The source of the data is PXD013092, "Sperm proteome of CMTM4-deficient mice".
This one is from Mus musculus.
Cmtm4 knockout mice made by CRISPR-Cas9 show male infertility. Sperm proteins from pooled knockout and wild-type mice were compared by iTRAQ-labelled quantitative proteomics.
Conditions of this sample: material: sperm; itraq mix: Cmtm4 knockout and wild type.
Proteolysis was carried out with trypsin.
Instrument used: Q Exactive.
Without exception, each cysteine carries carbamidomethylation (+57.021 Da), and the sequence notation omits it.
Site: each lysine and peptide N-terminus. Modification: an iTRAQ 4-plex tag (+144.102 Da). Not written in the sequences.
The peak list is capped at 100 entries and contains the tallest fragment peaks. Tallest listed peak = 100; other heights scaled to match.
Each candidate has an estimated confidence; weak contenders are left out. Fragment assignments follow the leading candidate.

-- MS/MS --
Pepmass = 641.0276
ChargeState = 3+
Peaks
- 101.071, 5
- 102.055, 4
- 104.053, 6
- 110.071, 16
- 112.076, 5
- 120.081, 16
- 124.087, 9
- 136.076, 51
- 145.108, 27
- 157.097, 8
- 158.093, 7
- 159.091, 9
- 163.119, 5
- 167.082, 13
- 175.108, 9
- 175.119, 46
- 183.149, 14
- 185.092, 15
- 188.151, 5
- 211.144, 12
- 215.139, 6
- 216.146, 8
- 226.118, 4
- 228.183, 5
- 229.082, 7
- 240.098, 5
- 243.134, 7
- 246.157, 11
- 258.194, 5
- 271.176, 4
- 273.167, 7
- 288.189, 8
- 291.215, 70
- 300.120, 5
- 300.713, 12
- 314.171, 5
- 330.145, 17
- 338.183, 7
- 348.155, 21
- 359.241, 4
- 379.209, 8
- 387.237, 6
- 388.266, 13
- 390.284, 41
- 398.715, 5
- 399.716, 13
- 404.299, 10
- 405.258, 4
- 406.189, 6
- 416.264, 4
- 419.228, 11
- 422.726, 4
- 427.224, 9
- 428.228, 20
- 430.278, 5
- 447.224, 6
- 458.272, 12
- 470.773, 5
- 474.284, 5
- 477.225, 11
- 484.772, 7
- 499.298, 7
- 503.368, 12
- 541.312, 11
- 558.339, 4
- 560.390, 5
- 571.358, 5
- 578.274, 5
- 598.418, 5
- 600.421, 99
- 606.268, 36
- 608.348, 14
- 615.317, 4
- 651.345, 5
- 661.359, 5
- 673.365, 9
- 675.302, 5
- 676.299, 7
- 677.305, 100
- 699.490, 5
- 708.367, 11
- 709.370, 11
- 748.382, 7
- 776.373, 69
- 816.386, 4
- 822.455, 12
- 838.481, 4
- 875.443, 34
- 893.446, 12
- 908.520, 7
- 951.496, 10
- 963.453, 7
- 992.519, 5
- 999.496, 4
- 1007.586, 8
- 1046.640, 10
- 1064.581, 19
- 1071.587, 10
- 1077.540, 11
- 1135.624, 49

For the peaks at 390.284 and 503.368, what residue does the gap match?
The match is leucine or isoleucine (L/I): gap 113.084, residue mass 113.084.

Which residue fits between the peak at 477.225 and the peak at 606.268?
Observed 129.043, residue mass 129.043, matched to glutamate (E).

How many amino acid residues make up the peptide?
15 residues in total.

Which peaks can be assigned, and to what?
y(1) = 291.215, y(2) = 390.284, y(3) = 503.368, y(4) = 600.421, y(4)²⁺ = 300.713, y(5) = 699.490, y(8) = 1046.640, b(1) = 246.157, b(2) = 406.189, b(3) = 477.225, b(4) = 606.268, b(5) = 677.305, b(6) = 776.373, b(7) = 875.443, a(4) = 578.274, a(6) = 748.382, int(PS-CO) = 157.097, int(PS-H2O) = 167.082, int(PI-CO) = 183.149, int(PS) = 185.092, int(PI) = 211.144, int(PSY-H2O) = 330.145, int(PSY) = 348.155, int(VPSY) = 447.224, imm E = 102.055, imm Y = 136.076, cleaved tag = 145.108

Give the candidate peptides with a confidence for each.
TCAEAVVPSYVPIVK
Reliability: firm, 99%
Competing matches: none close

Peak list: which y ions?
y1, y2, y3, y4, y5 and y8.

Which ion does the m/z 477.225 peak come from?
The signal at m/z 477.225 is annotated b(3): the first 3 residues (TCA), charge 1+.